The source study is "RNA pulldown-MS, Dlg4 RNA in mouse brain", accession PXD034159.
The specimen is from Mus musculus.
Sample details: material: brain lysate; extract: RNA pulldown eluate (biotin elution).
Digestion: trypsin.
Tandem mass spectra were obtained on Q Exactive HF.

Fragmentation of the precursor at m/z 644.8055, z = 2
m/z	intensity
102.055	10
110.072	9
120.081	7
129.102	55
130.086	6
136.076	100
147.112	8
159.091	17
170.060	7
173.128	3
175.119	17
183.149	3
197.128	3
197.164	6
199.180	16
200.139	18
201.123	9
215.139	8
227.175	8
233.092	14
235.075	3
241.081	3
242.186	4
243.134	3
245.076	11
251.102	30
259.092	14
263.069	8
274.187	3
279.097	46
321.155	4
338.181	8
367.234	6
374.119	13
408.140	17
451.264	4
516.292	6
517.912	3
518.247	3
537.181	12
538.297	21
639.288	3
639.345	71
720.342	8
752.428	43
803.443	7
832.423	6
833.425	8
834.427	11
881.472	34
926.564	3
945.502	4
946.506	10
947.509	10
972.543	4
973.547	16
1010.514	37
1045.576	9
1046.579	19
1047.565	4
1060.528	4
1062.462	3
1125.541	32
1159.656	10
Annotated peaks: y1 175.119; y2 338.181; y3 451.264; y4 538.297; y5 639.345; y6 752.428; y7 881.472; y8 1010.514; y9 1125.541; b2 279.097; b3 408.140; b4 537.181; y2-NH3 321.155; a2 251.102; internal SL-CO 173.128; internal IT-H2O 197.128; internal SL 201.123; internal IT 215.139; internal EE-H2O 241.081; internal EI 243.134; internal DE 245.076; internal EE 259.092; internal DEE 374.119; imm(E) 102.055; imm(Y) 136.076
Shortlist:
1) YDEEITSLYR	almost certain
Modifications: none; Calculated mass: 1287.5983 Da; Bonds covered: 9 of 9; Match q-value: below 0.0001; Observed mass: 1287.596 Da